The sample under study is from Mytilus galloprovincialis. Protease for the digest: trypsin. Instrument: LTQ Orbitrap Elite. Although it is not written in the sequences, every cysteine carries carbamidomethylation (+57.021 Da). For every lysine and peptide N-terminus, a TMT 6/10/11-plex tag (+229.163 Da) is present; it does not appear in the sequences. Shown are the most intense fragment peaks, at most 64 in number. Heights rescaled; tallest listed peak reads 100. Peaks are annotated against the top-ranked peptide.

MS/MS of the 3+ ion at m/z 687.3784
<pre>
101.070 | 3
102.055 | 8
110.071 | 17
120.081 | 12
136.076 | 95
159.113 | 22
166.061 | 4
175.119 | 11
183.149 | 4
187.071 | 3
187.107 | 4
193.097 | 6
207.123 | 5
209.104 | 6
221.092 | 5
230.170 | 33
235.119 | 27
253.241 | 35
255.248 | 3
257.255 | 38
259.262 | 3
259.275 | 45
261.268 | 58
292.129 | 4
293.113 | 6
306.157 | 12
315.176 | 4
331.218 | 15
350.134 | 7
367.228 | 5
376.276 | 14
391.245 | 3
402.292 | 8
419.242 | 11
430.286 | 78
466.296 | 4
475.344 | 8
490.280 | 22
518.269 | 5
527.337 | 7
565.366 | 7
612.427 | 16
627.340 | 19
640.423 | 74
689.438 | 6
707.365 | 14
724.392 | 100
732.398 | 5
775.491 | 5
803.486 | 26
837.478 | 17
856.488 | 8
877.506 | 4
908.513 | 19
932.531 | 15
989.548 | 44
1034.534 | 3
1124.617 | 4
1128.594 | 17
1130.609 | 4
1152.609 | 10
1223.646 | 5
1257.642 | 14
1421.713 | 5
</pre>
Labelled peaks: y1 +R at 175.119, y2 +M at 306.157, y3 +I at 419.242, y4 +A at 490.280, y5 +H at 627.340, y6 +P at 724.392, y7 +L at 837.478, y8 +A at 908.513, y10 +GY at 1128.594, y11 +E at 1257.642, b1 +T at 331.218, b2 +V at 430.286, b3 +P at 527.337, b4 +I at 640.423, b5 +Y at 803.486, b6 +E at 932.531, b7 +G at 989.548, b8 +Y at 1152.609, b9 +A at 1223.646, y6-NH3 at 707.365, a2 at 402.292, a4 at 612.427, a5 at 775.491, a8 at 1124.617, int(EG) at 187.071, int(GY-CO) at 193.097, int(PH-CO) at 207.123, int(HA) at 209.104, int(GY) at 221.092, int(PH) at 235.119, int(GYA) at 292.129, int(YE) at 293.113, int(YEG) at 350.134, imm E at 102.055, imm H at 110.071, imm Y at 136.076, tag ion at 230.170
Match: TVPIYEGYALPHAIMR
Posterior probability: 99%
Modified residues: only the fixed ones
Calculated monoisotopic mass: 2059.1128 Da
Mass error: +0.3 ppm
Matched intensity: 71%
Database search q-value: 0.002
Precursor neutral mass: 2059.113 Da